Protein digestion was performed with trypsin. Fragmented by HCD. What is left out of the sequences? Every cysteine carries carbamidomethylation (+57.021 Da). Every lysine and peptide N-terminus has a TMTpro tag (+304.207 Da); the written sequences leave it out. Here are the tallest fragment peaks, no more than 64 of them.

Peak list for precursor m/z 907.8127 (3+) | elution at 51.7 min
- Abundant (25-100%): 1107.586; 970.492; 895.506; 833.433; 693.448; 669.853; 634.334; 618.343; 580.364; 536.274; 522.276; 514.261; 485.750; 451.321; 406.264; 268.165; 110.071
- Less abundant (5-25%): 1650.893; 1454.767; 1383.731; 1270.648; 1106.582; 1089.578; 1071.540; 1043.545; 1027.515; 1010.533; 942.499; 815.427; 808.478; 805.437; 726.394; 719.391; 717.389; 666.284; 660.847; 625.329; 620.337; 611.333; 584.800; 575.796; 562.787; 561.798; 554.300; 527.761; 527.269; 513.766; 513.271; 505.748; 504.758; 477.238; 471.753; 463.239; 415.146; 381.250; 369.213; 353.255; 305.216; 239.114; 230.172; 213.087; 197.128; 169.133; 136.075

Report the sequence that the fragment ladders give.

The neutral mass calculated from the precursor m/z 907.8127 and charge 3+ is 2720.416 Da.

Here is the y series, read from the C-terminus and starting from water plus a proton (19.018):
y1 451.321: +432.303 = K(+304.21)
y2 580.364: +129.043 = E
y3 693.448: +113.084 = L/I
y4 808.478: +115.030 = D
y5 895.506: +87.028 = S
y6 1010.533: +115.027 = D
y7 1107.586: +97.053 = P
y8 1270.648: +163.062 = Y
y9 1383.731: +113.083 = L/I
y10 1454.767: +71.036 = A
y12 1650.893: +196.126 = possibly P + V
From the last y ion to the whole peptide (MH+): 1070.53 = unidentified residues

b ions, from the N-terminus, starting at a proton (1.007):
b1 406.264: +405.257 = T with the terminal +304.21
b3 618.343: +212.079 = possibly D + P
b4 719.391: +101.048 = T
b5 833.433: +114.042 = N
b6 970.492: +137.059 = H
b7 1071.540: +101.048 = T

The steps fix T(212.079 Da)TNHT(196.126 Da)ALYPDSDLEK, where a mass stands for residues that they leave open. Each L may be isoleucine.

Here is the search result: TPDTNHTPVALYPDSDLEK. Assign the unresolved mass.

Gap 212.079 -> PD (212.080)
Gap 196.126 -> PV (196.121)
Peptide mass: 2720.415 Da (calculated).

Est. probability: 99%
Marked peaks: immonium H 110.071 | immonium Y 136.075 | int PV-CO 169.133 | int PV 197.128 | int PD 213.087 | int HT 239.114 | int PVA 268.165 | whole tag 305.216 | int TPVA 369.213 | int PVAL 381.250 | b1 406.264 | int PDSD 415.146 | y1 451.321 | b6-NH3(2+) 477.238 | b6(2+) 485.750 | b7-H2O(2+) 527.269 | b7-NH3(2+) 527.761 | b7(2+) 536.274 | y7(2+) 554.300 | b8-H2O(2+) 575.796 | y2 580.364 | b8(2+) 584.800 | b3 618.343 | b9-H2O(2+) 625.329 | b9(2+) 634.334 | b10-H2O(2+) 660.847 | int PDTNHT 666.284 | b10(2+) 669.853 | y3 693.448 | b11-H2O(2+) 717.389 | b4 719.391 | b11(2+) 726.394 | a5 805.437 | y4 808.478 | b5-H2O 815.427 | b5 833.433 | y5 895.506 | a6 942.499 | b6 970.492 | y6 1010.533 | y16-H2O(2+) 1043.545 | b7 1071.540 | y7-H2O 1089.578 | y7 1107.586 | y8 1270.648 | y9 1383.731 | y10 1454.767 | y12 1650.893